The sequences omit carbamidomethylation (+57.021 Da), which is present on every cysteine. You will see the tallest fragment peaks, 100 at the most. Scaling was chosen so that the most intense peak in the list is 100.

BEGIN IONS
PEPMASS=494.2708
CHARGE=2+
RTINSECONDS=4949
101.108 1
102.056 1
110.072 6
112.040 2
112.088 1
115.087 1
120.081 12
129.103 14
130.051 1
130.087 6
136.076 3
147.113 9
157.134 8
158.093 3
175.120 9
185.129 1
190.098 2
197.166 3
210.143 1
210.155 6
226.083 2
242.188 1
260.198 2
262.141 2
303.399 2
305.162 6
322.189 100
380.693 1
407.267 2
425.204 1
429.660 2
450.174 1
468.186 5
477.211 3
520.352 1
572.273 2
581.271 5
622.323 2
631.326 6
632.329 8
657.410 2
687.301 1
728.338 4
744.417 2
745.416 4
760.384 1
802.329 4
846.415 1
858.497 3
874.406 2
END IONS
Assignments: y1 +K at 147.11, y2 +L at 260.20, y3 +F at 407.27, y4 +L at 520.35, y5 +H at 657.41, b1 +[Acetyl]-S at 130.05, b4 +NSH at 468.19, b5 +L at 581.27, b6 +F at 728.34, y1-H2O at 129.10, y1-NH3 at 130.09, y2-H2O at 242.19, b2-H2O at 226.08, b4-H2O at 450.17, a1 at 102.06, imm(K) at 101.11, imm(H) at 110.07, imm(F) at 120.08
Sequence: [Acetyl]-SNSHLFLK 99%
PTMs: acetylation on the N-terminus; Elemental formula: C45H70N12O13; Monoisotopic mass: 986.5185 Da; Precursor mass error: +8.6 ppm; Intensity explained: 29%; Backbone bonds with an ion: 6 of 7; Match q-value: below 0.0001; Taxon: Drosophila melanogaster; Neutral mass: 986.527 Da

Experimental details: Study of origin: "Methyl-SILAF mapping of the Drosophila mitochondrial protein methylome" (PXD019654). The origin of the sample is Drosophila melanogaster. Protease: trypsin. Ion dissociation was performed by HCD.